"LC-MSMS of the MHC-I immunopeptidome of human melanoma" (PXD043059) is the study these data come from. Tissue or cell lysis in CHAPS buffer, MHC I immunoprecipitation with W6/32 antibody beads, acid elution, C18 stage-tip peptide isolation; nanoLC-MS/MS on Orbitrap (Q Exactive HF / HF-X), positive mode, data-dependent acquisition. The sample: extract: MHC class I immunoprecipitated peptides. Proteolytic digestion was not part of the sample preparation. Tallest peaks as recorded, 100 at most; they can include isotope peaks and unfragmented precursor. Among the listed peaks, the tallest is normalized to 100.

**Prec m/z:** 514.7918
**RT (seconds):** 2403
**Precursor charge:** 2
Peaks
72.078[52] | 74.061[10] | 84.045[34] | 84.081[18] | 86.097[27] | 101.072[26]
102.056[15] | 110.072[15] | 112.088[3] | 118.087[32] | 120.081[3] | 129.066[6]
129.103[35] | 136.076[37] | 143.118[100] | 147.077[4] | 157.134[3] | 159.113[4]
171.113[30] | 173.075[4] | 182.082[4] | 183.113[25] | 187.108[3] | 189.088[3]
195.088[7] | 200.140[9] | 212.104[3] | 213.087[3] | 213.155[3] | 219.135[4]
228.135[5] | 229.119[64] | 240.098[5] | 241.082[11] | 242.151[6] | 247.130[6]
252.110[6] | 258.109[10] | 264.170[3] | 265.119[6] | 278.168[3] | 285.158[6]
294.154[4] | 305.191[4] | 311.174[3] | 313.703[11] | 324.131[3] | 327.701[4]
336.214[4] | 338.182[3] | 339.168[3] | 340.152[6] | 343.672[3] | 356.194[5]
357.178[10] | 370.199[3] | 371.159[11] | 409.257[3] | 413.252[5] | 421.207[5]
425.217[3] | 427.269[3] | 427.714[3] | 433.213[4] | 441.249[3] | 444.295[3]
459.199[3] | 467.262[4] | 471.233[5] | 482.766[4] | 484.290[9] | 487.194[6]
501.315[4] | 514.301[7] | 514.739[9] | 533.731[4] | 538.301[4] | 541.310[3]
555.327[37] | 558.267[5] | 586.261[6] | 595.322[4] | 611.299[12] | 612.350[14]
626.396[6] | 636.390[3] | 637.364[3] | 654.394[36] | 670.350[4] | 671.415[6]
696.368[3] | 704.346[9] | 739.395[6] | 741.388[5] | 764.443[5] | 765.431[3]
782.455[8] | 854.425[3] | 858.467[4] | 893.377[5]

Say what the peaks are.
[(118.087, "y1"), (247.130, "y2"), (858.467, "y8"), (171.113, "b2"), (242.151, "b3"), (427.269, "b5"), (555.327, "b6"), (278.168, "b6(2+)"), (654.394, "b7"), (327.701, "b7(2+)"), (782.455, "b8"), (229.119, "y2-H2O"), (357.178, "y3-H2O"), (409.257, "b5-H2O"), (538.301, "b6-NH3"), (636.390, "b7-H2O"), (637.364, "b7-NH3"), (764.443, "b8-H2O"), (765.431, "b8-NH3"), (143.118, "a2"), (626.396, "a7"), (200.140, "internal AK"), (228.135, "internal QV"), (240.098, "internal QE-H2O"), (258.109, "internal QE"), (285.158, "internal GQV"), (356.194, "internal QVQ"), (413.252, "internal KGQV"), (84.045, "imm(E-H2O)"), (84.081, "imm(K-NH3)"), (86.097, "imm(L/I)"), (101.072, "imm(Q)"), (102.056, "imm(E)")]

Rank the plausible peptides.
GLAKGQVQEV
Match probability: 0.99